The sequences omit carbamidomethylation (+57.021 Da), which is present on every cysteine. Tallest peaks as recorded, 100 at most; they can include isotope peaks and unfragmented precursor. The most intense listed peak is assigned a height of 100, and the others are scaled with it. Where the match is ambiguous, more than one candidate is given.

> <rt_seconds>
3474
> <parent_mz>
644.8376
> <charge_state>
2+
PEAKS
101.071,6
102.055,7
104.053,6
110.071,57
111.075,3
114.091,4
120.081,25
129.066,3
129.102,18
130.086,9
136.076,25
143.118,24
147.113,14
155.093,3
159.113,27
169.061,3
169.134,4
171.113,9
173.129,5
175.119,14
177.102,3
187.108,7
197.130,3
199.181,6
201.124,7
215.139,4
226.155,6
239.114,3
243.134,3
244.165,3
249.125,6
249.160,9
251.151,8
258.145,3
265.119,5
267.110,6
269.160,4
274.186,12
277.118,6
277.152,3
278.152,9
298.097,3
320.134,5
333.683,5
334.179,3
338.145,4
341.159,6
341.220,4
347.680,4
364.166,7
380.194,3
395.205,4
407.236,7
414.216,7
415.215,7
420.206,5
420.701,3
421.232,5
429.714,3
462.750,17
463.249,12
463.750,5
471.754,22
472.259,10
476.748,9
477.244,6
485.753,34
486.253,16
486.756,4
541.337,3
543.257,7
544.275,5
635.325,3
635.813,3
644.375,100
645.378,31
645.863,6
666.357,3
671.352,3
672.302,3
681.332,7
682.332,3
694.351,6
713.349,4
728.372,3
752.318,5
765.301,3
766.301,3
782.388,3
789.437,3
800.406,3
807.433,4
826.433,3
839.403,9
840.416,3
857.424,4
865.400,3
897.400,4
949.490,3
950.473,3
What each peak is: no ion series assigned
Top candidate: no confident match
Precursor neutral mass: 1287.661 Da

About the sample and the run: Proteolysis: trypsin. These are HCD spectra acquired on Q Exactive HF.